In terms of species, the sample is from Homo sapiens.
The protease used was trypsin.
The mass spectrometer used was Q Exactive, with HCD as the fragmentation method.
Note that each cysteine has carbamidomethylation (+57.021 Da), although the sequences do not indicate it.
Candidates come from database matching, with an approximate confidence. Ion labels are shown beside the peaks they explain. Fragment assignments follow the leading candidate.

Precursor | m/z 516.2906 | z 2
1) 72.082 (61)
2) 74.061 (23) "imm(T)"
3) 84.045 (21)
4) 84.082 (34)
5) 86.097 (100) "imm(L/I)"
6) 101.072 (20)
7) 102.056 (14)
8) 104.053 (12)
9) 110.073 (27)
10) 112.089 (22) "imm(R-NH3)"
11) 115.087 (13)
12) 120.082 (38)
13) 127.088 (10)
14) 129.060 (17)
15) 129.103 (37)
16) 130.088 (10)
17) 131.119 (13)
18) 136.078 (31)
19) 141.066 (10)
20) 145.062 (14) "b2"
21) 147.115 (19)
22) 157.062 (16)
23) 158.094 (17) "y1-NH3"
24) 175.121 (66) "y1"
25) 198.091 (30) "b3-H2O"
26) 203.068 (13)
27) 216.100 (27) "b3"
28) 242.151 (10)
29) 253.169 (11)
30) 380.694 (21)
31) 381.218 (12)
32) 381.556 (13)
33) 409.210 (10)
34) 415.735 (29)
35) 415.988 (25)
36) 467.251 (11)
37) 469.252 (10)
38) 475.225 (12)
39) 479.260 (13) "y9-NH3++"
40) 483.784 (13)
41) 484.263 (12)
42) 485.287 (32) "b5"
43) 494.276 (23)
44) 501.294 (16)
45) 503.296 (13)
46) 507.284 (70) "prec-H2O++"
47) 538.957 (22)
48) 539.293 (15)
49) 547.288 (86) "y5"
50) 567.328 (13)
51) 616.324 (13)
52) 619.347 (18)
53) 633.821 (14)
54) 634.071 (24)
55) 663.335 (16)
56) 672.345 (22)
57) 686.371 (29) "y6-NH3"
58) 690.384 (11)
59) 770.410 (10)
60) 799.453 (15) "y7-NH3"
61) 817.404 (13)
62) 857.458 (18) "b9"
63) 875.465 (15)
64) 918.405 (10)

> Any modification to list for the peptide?
No modifications to list.

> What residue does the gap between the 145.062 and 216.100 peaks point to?
Here the gap is 71.038, a match for alanine (A) with its residue mass of 71.037.

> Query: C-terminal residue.
Arginine (R).

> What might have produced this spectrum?
GSALRPSTSR (almost certain, 98%)

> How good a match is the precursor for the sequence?
m/z (calc) = 516.2833; error = +14.2 ppm.

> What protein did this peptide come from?
Vimentin (VIM, P08670), residues 41 to 50.